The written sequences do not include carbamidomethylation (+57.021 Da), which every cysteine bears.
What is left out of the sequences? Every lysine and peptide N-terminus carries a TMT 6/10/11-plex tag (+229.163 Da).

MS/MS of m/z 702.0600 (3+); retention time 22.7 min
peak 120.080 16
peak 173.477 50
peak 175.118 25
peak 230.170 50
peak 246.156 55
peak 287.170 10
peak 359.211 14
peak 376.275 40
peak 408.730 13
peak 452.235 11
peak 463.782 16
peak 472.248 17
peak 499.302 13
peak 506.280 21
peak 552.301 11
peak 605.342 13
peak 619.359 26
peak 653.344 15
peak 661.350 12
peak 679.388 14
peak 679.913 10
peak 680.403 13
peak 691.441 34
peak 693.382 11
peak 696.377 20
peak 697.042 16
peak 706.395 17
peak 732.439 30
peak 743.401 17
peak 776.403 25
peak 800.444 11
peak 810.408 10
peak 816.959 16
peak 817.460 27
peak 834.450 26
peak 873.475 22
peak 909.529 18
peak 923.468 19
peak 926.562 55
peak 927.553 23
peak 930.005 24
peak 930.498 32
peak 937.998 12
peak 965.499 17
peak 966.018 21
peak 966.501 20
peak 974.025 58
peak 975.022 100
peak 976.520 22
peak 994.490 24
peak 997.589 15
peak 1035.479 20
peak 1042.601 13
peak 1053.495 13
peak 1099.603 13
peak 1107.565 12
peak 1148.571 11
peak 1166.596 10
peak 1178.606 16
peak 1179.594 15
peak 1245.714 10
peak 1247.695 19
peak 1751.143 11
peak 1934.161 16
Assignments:
ion	m/z
F immonium	120.080
y1	175.118
tag ion	230.170
y2	246.156
b1	359.211
y6^2	463.782
y4	472.248
y7^2	499.302
b2	506.280
b3	619.359
p-NH3^3	696.377
b4	706.395
y11^2	743.401
b10^2	816.959
b10^2 M+1	817.460
b5	834.450
y13^2	873.475
y6-NH3	909.529
y6	926.562
b12^2	930.005
b6	994.490
y7	997.589
b7	1107.565
b8	1178.606
Peptide call: EFLSQCLAPKPEAR, probability 0.99
Elemental formula: C88[13C]8H156N22[15N]2O26S; Monoisotopic mass: 2103.1552 Da; Error: +1.4 ppm; Matched intensity: 41%; Bonds covered: 11 of 13; From protein: Protein kinase domain-containing protein (CHLRE_17g739250v5, A0A2K3CRL8); Protein's organism: Chlamydomonas reinhardtii; Stretches of unproven order: P9-K10, P11-E12

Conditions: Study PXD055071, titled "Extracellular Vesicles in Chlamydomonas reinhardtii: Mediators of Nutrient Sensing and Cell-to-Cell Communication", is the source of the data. Sample origin: Chlamydomonas reinhardtii. Proteins were subjected to digestion with trypsin. Instrument used: Orbitrap Fusion. Fragmentation used: HCD.